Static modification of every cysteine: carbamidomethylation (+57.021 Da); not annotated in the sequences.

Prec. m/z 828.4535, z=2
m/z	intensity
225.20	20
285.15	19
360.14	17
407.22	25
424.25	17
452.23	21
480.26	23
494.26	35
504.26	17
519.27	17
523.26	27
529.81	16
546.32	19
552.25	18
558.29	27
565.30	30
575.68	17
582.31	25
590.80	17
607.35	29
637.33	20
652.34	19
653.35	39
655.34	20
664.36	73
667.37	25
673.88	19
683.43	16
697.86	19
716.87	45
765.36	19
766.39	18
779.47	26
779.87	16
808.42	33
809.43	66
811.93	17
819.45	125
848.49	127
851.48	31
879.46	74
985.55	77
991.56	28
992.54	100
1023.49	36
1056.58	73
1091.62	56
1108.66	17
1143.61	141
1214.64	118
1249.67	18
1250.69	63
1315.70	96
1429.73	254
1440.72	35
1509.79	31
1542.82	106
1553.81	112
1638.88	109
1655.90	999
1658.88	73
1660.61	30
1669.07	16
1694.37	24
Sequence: IINTASAHALVASPYK [very high]
Formula: C75H122N20O22 | Monoisotopic mass: 1654.9043 Da | Precursor mass error: -7.1 ppm | Matched intensity: 70% | Bonds covered: 15 of 15 | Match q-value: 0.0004 | Stretches of unproven order: none
Assigned peaks:
1655.90 precursor
1429.73 y14
1143.61 y11
848.49 y8
819.45 precursor-H2O²⁺
1214.64 y12
1542.82 y15
992.54 b10
1315.70 y13
985.55 y9
879.46 b9
1056.58 y10
664.36 y6
1091.62 b11
653.35 b7-H2O
494.26 y4
808.42 b8
1509.79 b15
565.30 y5
407.22 y3
582.31 b6-H2O
546.32 b11²⁺
673.88 b14²⁺
1249.67 b13
424.25 b4-H2O

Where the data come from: Enzyme used for proteolysis: trypsin. Acquisition was done on timsTOF Pro.